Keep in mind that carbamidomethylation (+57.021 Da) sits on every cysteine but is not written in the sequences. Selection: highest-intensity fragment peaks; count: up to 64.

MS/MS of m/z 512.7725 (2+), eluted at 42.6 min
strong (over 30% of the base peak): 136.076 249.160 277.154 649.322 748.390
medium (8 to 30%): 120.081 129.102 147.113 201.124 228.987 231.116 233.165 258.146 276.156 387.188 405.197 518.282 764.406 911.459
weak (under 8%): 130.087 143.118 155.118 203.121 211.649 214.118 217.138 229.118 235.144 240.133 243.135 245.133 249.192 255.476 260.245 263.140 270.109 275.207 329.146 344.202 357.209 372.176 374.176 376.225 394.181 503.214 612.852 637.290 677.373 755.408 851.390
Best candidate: LYVMLEEK
Probability correct: 0.99
Lower-ranked matches: none
Chemical formula: C47H77N9O14S | Precursor mass error: -0.6 ppm | Intensity explained: 81% | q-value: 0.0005
Annotated peaks:
| m/z | ion |
|---|---|
| 129.102 | y1-H2O |
| 130.087 | y1-NH3 |
| 136.076 | immonium Y |
| 147.113 | y1 |
| 203.121 | internal VM-CO |
| 217.138 | internal ML-CO |
| 231.116 | internal VM |
| 235.144 | internal YV-CO |
| 243.135 | internal LE |
| 245.133 | internal ML |
| 249.160 | a2 |
| 258.146 | y2-H2O |
| 263.140 | internal YV |
| 276.156 | y2 |
| 277.154 | b2 |
| 344.202 | internal VML |
| 372.176 | internal LEE |
| 374.176 | internal MLE |
| 376.225 | b3 |
| 387.188 | y3-H2O |
| 394.181 | internal YVM |
| 405.197 | y3 |
| 503.214 | internal MLEE |
| 518.282 | y4 |
| 649.322 | y5 |
| 748.390 | y6 |
| 911.459 | y7 |

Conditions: Recorded for this sample: organism: Metallosphaera javensis and Candidatus Micrarchaeota ARM-1; material: whole cells; treatment: co-culture with symbiont ARM-1. The peptides result from digestion with trypsin. MS2 spectra: HCD, acquired on Orbitrap Exploris 480.